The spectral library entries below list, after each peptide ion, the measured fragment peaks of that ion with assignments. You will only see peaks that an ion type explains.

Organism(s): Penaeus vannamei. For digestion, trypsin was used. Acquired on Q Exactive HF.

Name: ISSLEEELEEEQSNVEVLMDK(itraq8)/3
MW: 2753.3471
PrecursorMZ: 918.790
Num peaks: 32
101.071 8 immonium Q
102.055 17 immonium E
173.128 13 a2
183.113 10 b2-H2O
201.124 28 b2
270.145 22 b3-H2O
288.155 9 b3
354.165 8 internal LEE-H2O
369.139 8 internal EEQ-H2O
370.126 7 internal EEE-H2O
372.177 15 internal LEE
383.228 6 b4-H2O
387.153 7 internal EEQ
388.132 10 internal EEE
417.197 13 internal SSLE
451.316 100 y1
459.208 7 internal SLEE
501.216 12 internal LEEE
530.275 8 b5
566.343 73 y2
641.311 8 b6-H2O
659.319 10 b6
697.384 79 y3
770.352 12 b7-H2O
788.365 21 b7
810.469 54 y4
901.453 14 b8
909.538 26 y5
1020.566 11 y6-H2O
1030.489 11 b9
1038.585 27 y6
1137.638 6 y7
Match probability: 99%

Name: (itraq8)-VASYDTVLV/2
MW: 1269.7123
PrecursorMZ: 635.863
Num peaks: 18
136.075 85 immonium Y
213.159 9 y2-H2O
231.170 76 y2
366.126 8 internal SYD
376.285 7 a1
404.278 100 b1
475.315 56 b2
544.337 18 b3-H2O
562.347 44 b3
707.406 13 b4-H2O
725.410 25 b4
840.438 68 b5
913.486 7 a6
923.476 91 b6-H2O
941.484 62 b6
1012.555 7 a7
1022.537 19 b7-H2O
1040.551 24 b7
Match probability: 99%